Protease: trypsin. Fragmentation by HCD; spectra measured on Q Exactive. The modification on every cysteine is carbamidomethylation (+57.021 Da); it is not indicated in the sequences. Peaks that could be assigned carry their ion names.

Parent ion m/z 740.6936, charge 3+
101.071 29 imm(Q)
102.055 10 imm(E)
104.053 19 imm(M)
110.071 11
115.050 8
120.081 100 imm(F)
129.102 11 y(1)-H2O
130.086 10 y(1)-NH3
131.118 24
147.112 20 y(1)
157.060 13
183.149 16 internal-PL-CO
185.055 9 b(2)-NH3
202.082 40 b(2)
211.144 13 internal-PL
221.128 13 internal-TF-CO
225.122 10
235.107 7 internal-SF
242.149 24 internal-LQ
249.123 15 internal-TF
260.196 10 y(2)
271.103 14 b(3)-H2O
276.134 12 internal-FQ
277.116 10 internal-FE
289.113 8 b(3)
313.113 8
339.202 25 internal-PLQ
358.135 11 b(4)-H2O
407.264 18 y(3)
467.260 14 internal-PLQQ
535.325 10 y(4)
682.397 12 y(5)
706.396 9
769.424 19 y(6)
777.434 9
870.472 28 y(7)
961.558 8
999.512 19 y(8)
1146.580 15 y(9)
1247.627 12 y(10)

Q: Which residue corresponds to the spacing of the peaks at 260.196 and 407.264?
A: The gap comes to 147.068. The residue that fits is phenylalanine (F), residue mass 147.068.

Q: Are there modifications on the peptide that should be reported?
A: No reportable modification.

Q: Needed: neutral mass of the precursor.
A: 2219.059 Da, i.e. (m/z − 1.00728) × 3.

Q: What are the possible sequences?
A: SNSSPLQQMTFETSFQFLK
Match confidence: very strong
Alternative assignments: -

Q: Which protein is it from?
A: DNA-directed RNA polymerase I subunit RPA1 (POLR1A, O95602), residues 1664 to 1682.